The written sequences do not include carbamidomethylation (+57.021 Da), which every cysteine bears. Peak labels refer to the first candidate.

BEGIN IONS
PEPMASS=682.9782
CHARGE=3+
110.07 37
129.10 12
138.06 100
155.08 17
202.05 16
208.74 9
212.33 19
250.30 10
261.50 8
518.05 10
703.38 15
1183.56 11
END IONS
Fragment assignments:
m/z 703.38: y6
m/z 1183.56: y10
m/z 129.10: y1-H2O
m/z 155.08: b2-CH4SO
m/z 110.07: H immonium
Sequence: AM[Oxidation]M[Oxidation]EQLQHEDVVDREGK
Match probability: 0.60
Observed mass: 2045.913 Da

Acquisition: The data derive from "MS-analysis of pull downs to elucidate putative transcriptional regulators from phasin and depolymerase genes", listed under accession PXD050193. Sample source (organism): Cupriavidus necator H16. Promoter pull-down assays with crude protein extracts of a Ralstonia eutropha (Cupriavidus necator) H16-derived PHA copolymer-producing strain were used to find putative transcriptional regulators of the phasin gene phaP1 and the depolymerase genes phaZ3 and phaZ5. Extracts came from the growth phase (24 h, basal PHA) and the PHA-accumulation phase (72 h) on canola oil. Conditions of this sample: strain: Re2058/pCB113 (derived from H16); material: promoter pull-down eluate from crude protein extract; medium: mineral salts medium with canola oil and urea; treatment: promoter DNA pull-down. Proteins were cut into peptides with trypsin. The measurements were made on Q Exactive HF. Fragments with a clear isotope pattern were recalculated as singly charged ions.